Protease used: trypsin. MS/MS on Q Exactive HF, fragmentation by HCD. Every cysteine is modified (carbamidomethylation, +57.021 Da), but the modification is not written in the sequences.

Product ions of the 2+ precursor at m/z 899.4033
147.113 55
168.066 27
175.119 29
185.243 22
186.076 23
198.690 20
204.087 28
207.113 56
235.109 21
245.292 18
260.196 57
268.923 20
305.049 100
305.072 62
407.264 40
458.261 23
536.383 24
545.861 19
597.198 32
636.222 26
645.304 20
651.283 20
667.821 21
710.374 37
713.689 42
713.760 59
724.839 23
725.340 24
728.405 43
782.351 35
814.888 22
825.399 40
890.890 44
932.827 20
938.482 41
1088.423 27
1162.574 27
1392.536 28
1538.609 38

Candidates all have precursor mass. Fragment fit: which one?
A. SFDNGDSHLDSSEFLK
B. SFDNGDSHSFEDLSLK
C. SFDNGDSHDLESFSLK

(A)
Matched b and y ions by option: 14 for A, 10 for B and 12 for C.

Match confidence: 0.99
Marked peaks: y1 (147.11) | a2 (207.11) | b2 (235.11) | y2 (260.20) | y3 (407.26) | b6 (636.22) | y12++ (667.82) | y6 (710.37) | y13++ (724.84) | y13++ M+1 (725.34) | y14++ (782.35) | y7 (825.40) | p-NH3++ (890.89) | y8 (938.48) | b10 (1088.42) | y10 (1162.57) | b14 (1538.61)